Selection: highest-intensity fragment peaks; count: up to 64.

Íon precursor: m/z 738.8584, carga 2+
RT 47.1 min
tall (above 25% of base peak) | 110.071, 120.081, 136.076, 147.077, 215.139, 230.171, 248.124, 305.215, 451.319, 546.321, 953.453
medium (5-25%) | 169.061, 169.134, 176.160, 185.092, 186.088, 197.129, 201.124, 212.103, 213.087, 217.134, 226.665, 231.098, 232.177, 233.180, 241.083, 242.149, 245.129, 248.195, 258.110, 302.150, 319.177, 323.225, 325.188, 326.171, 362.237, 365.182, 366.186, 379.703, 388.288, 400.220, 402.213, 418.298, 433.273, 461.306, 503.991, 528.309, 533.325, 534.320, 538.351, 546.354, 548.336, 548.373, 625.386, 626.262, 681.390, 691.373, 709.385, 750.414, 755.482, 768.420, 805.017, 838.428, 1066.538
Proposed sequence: (+304.21)-GPSYEDLYTQ
Probability correct: 99%
Competing matches: none
PTMs: a TMTpro tag on the N-terminus
Monoisotopic mass: 1475.7105 Da
Precursor mass error: -5.6 ppm
Source protein: General transcription factor IIE subunit 1 (GTF2E1, P29083)
Species: Homo sapiens
Neutral mass: 1475.702 Da
Order taken from the database: P2-S3
Matched peaks: 136.076 is Y immonium, 953.453 is b6, 305.215 is cleaved tag, 147.077 is y1, 546.321 is b3, 248.124 is y2, 681.390 is a4, 709.385 is b4, 362.237 is b1, 528.309 is b3-H2O, 838.428 is b5, 231.098 is y2-NH3, 1066.538 is b7, 691.373 is b4-H2O

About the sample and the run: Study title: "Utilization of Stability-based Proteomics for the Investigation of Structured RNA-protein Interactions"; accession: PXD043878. Species: Homo sapiens. The sample: strain: LNCaP; material: nuclear lysate. The sample was digested using trypsin. Tandem mass spectra were obtained on Orbitrap Exploris 480 by means of HCD fragmentation.